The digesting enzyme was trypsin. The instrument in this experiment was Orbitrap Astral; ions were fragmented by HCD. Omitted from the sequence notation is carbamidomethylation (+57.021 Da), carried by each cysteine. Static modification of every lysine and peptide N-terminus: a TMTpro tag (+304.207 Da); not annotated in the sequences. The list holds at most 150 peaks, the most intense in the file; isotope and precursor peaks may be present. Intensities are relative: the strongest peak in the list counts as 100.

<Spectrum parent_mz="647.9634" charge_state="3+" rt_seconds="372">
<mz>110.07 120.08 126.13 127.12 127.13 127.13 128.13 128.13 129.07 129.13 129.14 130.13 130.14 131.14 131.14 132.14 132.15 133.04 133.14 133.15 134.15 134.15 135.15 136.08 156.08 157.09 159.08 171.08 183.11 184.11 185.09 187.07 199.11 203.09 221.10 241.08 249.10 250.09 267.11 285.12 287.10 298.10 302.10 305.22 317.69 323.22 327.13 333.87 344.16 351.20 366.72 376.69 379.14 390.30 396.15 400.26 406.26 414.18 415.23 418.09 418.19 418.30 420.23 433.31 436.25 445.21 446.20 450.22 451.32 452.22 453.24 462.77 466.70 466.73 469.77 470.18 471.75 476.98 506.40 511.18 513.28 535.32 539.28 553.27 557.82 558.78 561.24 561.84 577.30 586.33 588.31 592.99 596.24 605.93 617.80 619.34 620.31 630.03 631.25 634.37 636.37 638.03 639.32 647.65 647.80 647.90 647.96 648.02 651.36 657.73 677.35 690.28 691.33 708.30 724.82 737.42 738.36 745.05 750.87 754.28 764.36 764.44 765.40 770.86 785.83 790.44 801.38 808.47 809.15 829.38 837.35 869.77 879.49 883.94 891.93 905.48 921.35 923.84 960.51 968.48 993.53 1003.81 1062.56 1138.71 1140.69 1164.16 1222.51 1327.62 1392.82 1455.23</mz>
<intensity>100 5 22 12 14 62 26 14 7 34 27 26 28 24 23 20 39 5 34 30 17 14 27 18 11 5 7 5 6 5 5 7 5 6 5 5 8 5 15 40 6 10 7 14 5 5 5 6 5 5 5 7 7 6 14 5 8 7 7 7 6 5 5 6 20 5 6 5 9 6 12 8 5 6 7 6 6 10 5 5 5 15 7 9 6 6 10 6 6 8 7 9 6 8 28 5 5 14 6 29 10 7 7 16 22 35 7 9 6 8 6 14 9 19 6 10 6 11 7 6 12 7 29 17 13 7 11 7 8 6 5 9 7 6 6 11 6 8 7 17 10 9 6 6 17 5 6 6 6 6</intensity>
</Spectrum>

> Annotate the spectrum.
m/z 285.12: y2+
m/z 708.30: y5+
m/z 837.35: y6+
m/z 436.25: b1+
m/z 535.32: b2+
m/z 636.37: b3+
m/z 737.42: b4+
m/z 968.48: b6+
m/z 553.27: b7++
m/z 617.80: b8++
m/z 691.33: b9++
m/z 829.38: b11++
m/z 267.11: y2-H2O+
m/z 396.15: y3-H2O+
m/z 690.28: y5-H2O+
m/z 790.44: b5-H2O+
m/z 647.96: parent+++
m/z 414.18: HEF internal
m/z 470.18: TACH internal
m/z 561.24: HEFF internal
m/z 110.07: immonium H
m/z 120.08: immonium F
m/z 133.04: immonium C(cam)
m/z 305.22: whole tag
m/z 126.13: tag reporter
m/z 127.12: tag reporter
m/z 127.13: tag reporter
m/z 127.13: tag reporter
m/z 128.13: tag reporter
m/z 128.13: tag reporter
m/z 129.13: tag reporter
m/z 129.14: tag reporter
m/z 130.13: tag reporter
m/z 130.14: tag reporter
m/z 131.14: tag reporter
m/z 131.14: tag reporter
m/z 132.14: tag reporter
m/z 132.15: tag reporter
m/z 133.14: tag reporter
m/z 133.15: tag reporter
m/z 134.15: tag reporter
m/z 134.15: tag reporter
m/z 135.15: tag reporter

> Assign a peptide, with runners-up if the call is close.
#1 MVTTACHEFFEHE (99%)

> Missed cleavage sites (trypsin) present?
Missed sites: 0.

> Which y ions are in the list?
y2, y5 and y6.